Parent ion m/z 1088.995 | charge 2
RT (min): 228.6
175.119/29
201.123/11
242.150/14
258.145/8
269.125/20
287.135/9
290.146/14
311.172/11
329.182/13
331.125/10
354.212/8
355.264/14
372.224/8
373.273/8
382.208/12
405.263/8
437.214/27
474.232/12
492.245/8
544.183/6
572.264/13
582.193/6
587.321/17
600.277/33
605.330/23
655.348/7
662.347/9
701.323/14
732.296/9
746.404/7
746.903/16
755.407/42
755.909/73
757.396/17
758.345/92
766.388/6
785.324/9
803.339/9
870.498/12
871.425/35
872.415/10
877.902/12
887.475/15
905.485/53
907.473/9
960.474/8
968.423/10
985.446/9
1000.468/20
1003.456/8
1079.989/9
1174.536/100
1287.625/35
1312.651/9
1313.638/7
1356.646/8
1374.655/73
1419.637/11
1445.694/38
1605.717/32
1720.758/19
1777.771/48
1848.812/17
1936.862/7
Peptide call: AGISAGDC[Carbamidomethyl]ASLSSEIGTYFDR (prob. 99%)
Calculated monoisotopic mass: 2175.9743 Da
Intensity explained: 63%
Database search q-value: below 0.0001
Neutral mass: 2175.975 Da
Residues the ladder does not order: A1-I3
Fragment matches: 1174.54 -> y_10; 758.35 -> y_6; 1374.66 -> y_12; 1777.77 -> y_16; 1445.69 -> y_13; 1287.63 -> y_11; 871.43 -> y_7; 600.28 -> y_4; 1605.72 -> y_14; 175.12 -> y_1; 437.21 -> y_3; 1000.47 -> y_8; 1720.76 -> y_15; 1848.81 -> y_17; 290.15 -> y_2; 242.15 -> b_3; 701.32 -> y_5; 329.18 -> b_4; 572.26 -> b_7; 382.21 -> b_5-18; 201.12 -> int(IS); 1419.64 -> b_15; 311.17 -> b_4-18; 331.13 -> int(SAGD); 968.42 -> y_18^2; 785.32 -> b_9-18; 1079.99 -> precursor-18^2; 803.34 -> b_9; 985.45 -> b_11-18; 732.30 -> b_8; 1356.65 -> y_12-18; 1003.46 -> b_11; 258.15 -> int(GIS)

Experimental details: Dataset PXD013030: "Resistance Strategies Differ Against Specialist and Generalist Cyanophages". Recorded for this sample: organism: Synechococcus; treatment: cyanophage infection. Enzyme: trypsin. Fragmentation: HCD; instrument: Q Exactive.